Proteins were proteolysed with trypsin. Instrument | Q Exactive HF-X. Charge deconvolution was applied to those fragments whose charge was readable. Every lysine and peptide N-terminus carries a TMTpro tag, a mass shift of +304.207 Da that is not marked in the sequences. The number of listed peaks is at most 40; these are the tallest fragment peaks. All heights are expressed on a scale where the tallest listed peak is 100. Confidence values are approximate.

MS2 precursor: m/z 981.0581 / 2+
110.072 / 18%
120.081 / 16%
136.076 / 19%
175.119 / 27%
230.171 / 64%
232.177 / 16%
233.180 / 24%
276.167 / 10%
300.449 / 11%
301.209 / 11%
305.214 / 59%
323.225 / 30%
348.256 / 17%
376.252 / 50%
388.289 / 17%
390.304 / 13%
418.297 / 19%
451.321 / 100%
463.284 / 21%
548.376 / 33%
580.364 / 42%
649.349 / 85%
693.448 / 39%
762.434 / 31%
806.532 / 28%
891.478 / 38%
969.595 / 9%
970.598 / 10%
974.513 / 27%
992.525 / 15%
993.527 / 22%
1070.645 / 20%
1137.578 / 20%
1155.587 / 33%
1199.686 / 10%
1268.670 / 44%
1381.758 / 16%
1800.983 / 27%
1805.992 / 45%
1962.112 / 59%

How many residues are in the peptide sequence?
A total of 12 residues.

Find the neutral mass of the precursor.
It is 1960.102 Da, since (m/z − 1.00728) × 2 gives that value.

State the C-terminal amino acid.
K (lysine).

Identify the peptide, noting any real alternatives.
1) ASADIETYLLEK (prob. 99%)

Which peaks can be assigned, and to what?
ion	m/z
y1	451.321
y2	580.364
y3	693.448
y4	806.532
y5	969.595
y6	1070.645
y7	1199.686
b1	376.252
b2	463.284
b4	649.349
b5	762.434
b6	891.478
b7	992.525
b8	1155.587
b9	1268.670
b10	1381.758
b7-H2O	974.513
b8-H2O	1137.578
a1	348.256
immonium Y	136.076
cleaved tag	305.214
y5 13C	970.598

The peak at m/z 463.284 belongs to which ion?
The ion b2 gives the peak at m/z 463.284; it corresponds to the first 2 residues (AS), charge 1+.